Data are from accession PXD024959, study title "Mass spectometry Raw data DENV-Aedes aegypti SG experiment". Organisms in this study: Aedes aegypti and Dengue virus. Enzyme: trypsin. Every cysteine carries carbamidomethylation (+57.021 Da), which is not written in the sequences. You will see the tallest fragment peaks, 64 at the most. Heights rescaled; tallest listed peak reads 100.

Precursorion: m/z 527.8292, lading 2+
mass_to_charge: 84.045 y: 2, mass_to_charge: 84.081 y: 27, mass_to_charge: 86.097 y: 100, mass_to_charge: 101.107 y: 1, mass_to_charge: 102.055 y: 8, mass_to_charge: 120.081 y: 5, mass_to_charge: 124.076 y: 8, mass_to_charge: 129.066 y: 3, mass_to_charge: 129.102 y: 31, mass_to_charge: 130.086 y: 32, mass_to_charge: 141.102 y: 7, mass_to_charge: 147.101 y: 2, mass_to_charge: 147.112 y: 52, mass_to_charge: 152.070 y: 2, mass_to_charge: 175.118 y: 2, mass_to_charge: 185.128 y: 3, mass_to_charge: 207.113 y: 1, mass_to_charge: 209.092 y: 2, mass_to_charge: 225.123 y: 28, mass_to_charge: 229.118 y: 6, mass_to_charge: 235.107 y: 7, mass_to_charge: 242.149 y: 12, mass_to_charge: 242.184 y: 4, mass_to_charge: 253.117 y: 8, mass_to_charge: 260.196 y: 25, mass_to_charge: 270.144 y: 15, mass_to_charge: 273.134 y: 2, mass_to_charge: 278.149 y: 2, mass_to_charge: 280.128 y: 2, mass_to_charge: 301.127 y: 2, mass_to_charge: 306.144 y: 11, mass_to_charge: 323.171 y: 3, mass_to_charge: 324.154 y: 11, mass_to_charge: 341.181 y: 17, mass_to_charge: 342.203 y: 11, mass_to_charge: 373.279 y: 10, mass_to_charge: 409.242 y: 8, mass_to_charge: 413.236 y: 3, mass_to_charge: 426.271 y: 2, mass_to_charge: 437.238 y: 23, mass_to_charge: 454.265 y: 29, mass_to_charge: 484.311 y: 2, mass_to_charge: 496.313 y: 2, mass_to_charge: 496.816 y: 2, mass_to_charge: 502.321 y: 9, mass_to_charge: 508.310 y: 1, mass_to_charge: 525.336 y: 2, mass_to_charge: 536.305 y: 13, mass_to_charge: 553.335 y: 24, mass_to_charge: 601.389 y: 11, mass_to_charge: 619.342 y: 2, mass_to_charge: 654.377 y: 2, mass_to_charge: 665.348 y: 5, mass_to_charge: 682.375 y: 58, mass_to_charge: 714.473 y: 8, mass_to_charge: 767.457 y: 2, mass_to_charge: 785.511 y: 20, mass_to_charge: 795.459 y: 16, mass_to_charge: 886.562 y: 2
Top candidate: VPKQ[+0.9840]VEILK
Assignment confidence: 35%
Close rivals: VPKVQ[+0.9840]EILK (30%)
The peaks leave doubt about the order of one residue pair.
Ion assignments, taking the likeliest candidate: 84.045 immonium E-H2O, 84.081 immonium K-NH3, 86.097 immonium L/I, 101.107 immonium K, 102.055 immonium E, 129.102 y(1)-H2O, 130.086 y(1)-NH3, 147.112 y(1), 229.118 int Q[+0.9840]V, 242.184 y(2)-H2O, 260.196 y(2), 342.203 int VEI, 373.279 y(3), 426.271 a(4), 437.238 b(4)-NH3, 454.265 b(4), 484.311 y(4)-H2O, 502.321 y(4), 525.336 a(5), 536.305 b(5)-NH3, 553.335 b(5), 601.389 y(5), 654.377 a(6), 665.348 b(6)-NH3, 682.375 b(6), 795.459 b(7)